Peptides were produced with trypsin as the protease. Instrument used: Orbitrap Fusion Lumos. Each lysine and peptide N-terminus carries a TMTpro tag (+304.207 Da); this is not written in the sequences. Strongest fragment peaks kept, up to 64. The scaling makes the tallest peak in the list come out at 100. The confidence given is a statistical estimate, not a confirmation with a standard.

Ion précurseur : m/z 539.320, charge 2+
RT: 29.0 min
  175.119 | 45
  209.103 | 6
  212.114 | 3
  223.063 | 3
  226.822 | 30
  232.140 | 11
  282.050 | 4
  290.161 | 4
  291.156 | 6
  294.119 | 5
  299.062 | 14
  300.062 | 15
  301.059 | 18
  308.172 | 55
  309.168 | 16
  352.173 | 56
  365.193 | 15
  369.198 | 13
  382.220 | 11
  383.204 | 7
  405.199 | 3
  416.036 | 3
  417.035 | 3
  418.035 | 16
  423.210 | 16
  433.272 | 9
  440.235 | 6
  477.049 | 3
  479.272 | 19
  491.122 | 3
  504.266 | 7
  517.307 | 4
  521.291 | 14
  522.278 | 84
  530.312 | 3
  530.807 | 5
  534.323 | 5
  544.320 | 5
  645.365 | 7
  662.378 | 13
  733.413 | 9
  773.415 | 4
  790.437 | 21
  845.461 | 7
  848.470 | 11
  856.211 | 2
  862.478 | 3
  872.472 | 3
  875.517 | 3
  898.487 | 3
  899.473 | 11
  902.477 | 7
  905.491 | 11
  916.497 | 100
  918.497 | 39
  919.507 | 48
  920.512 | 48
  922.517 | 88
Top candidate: QTQAGLR, probability 0.90
Mods: only the fixed ones | Elemental formula: C39[13C]7H81N13[15N]2O14 | Monoisotopic mass: 1076.6263 Da | Cleavages seen: 6 of 6 | Precursor neutral mass: 1076.625 Da | Residues the ladder does not order: none
Peak assignments:
  175.119 | 45 <y1+>
  209.103 | 6 <?>
  212.114 | 3 <?>
  223.063 | 3 <?>
  226.822 | 30 <?>
  232.140 | 11 <?>
  282.050 | 4 <?>
  290.161 | 4 <?>
  291.156 | 6 <?>
  294.119 | 5 <?>
  299.062 | 14 <?>
  300.062 | 15 <?>
  301.059 | 18 <?>
  308.172 | 55 <?>
  309.168 | 16 <?>
  352.173 | 56 <?>
  365.193 | 15 <?>
  369.198 | 13 <?>
  382.220 | 11 <?>
  383.204 | 7 <?>
  405.199 | 3 <?>
  416.036 | 3 <?>
  417.035 | 3 <?>
  418.035 | 16 <?>
  423.210 | 16 <?>
  433.272 | 9 <b1+>
  440.235 | 6 <?>
  477.049 | 3 <?>
  479.272 | 19 <?>
  491.122 | 3 <?>
  504.266 | 7 <?>
  517.307 | 4 <?>
  521.291 | 14 <?>
  522.278 | 84 <?>
  530.312 | 3 <precursor-H2O++>
  530.807 | 5 <precursor-NH3++>
  534.323 | 5 <b2+>
  544.320 | 5 <y5+>
  645.365 | 7 <y6+>
  662.378 | 13 <b3+>
  733.413 | 9 <b4+>
  773.415 | 4 <b5-NH3+>
  790.437 | 21 <b5+>
  845.461 | 7 <?>
  848.470 | 11 <?>
  856.211 | 2 <?>
  862.478 | 3 <?>
  872.472 | 3 <?>
  875.517 | 3 <?>
  898.487 | 3 <?>
  899.473 | 11 <?>
  902.477 | 7 <?>
  905.491 | 11 <?>
  916.497 | 100 <?>
  918.497 | 39 <?>
  919.507 | 48 <?>
  920.512 | 48 <?>
  922.517 | 88 <?>